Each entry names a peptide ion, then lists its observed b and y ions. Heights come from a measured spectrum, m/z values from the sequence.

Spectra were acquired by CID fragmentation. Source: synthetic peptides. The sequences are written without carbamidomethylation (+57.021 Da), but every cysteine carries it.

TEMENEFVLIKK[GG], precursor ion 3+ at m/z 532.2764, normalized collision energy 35
-----
(1093.4871, 0.05) <b9>
(980.4030, 0.16) <b8>
(881.3345, 0.39) <b7>
(861.5557, 0.06) <y6>
(747.3871, 0.08) <y11++>
(734.2662, 0.32) <b6>
(714.4872, 0.33) <y5>
(682.8658, 0.98) <y10++>
(667.8367, 0.08) <b11++>
(617.3455, 0.17) <y9++>
(615.4188, 1.00) <y4>
(605.2236, 0.12) <b5>
(552.8242, 0.11) <y8++>
(502.3347, 0.73) <y3>
(495.8028, 0.16) <y7++>
(491.1806, 0.37) <b4>
(431.2815, 0.15) <y6++>
(389.2507, 0.33) <y2>
(362.1380, 0.04) <b3>
(357.7473, 0.16) <y5++>
(308.2130, 0.18) <y4++>
(261.1557, 0.15) <y1>
(251.6710, 0.02) <y3++>
(231.0975, 0.18) <b2>
-----

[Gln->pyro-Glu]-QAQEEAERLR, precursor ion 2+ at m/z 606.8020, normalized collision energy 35
-----
(1038.4851, 0.45) <b9>
(925.4010, 0.41) <b8>
(902.4690, 0.03) <y7>
(773.4265, 0.06) <y6>
(769.2999, 0.02) <b7>
(644.3839, 0.17) <y5>
(640.2573, 0.08) <b6>
(573.3467, 0.09) <y4>
(569.2202, 0.19) <b5>
(551.2860, 0.08) <y9++>
(515.7675, 0.06) <y8++>
(463.2041, 0.01) <b8++>
(451.7382, 0.14) <y7++>
(444.3041, 0.51) <y3>
(440.1776, 0.31) <b4>
(387.2169, 1.00) <y6++>
(322.6956, 0.53) <y5++>
(311.1350, 0.65) <b3>
(288.2030, 0.31) <y2>
(183.0764, 0.07) <b2>
(175.1190, 0.11) <y1>
-----

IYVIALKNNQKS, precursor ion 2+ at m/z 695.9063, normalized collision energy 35
-----
(1157.6677, 0.43) <b10>
(1114.6578, 0.24) <y10>
(1029.6091, 0.13) <b9>
(1015.5895, 0.57) <y9>
(915.5662, 0.10) <b8>
(902.5054, 1.00) <y8>
(831.4683, 0.70) <y7>
(801.5233, 0.06) <b7>
(718.3842, 0.65) <y6>
(673.4283, 0.39) <b6>
(643.3850, 0.33) <b11++>
(639.3643, 0.41) <y11++>
(590.2892, 0.91) <y5>
(579.3375, 0.11) <b10++>
(560.3442, 0.50) <b5>
(557.8326, 0.71) <y10++>
(515.3082, 0.13) <b9++>
(508.2984, 0.35) <y9++>
(489.3072, 0.15) <b4>
(476.2463, 0.09) <y4>
(458.2867, 0.02) <b8++>
(451.7563, 0.08) <y8++>
(416.2378, 0.05) <y7++>
(376.2231, 0.59) <b3>
(362.2034, 0.03) <y3>
(277.1547, 0.65) <b2>
(234.1448, 0.05) <y2>
-----

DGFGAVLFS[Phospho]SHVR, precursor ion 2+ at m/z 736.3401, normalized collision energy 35
-----
(1297.5613, 0.11) <b12>
(1198.4929, 0.03) <b11>
(1152.5562, 0.05) <y10>
(1095.5347, 0.02) <y9>
(1061.4340, 0.01) <b10>
(1024.4976, 0.33) <y8>
(974.4019, 0.05) <b9>
(925.4291, 0.62) <y7>
(812.3451, 0.34) <y6>
(807.4036, 0.15) <b8>
(678.8267, 1.00) <y12++>
(665.2767, 0.46) <y5>
(660.3351, 0.95) <b7>
(650.3159, 0.10) <y11++>
(649.2843, 0.09) <b12++>
(599.7501, 0.06) <b11++>
(576.7817, 0.20) <y10++>
(548.2710, 0.28) <y9++>
(547.2511, 0.35) <b6>
(512.7524, 0.05) <y8++>
(498.2783, 0.22) <y4>
(448.1827, 0.24) <b5>
(411.2463, 0.06) <y3>
(406.6762, 0.04) <y6++>
(377.1456, 0.03) <b4>
(320.1241, 0.04) <b3>
(274.1874, 0.08) <y2>
-----

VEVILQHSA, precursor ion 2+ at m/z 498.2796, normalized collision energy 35
-----
(896.4836, 0.03) <y8>
(819.4723, 0.07) <b7>
(767.4410, 1.00) <y7>
(682.4134, 0.11) <b6>
(668.3726, 0.58) <y6>
(555.2885, 0.69) <y5>
(554.3548, 0.20) <b5>
(453.7558, 0.24) <b8++>
(448.7455, 0.03) <y8++>
(442.2045, 0.36) <y4>
(441.2708, 0.33) <b4>
(410.2398, 0.06) <b7++>
(384.2242, 0.07) <y7++>
(328.1867, 0.41) <b3>
(314.1459, 0.19) <y3>
(229.1183, 0.67) <b2>
(177.0870, 0.03) <y2>
-----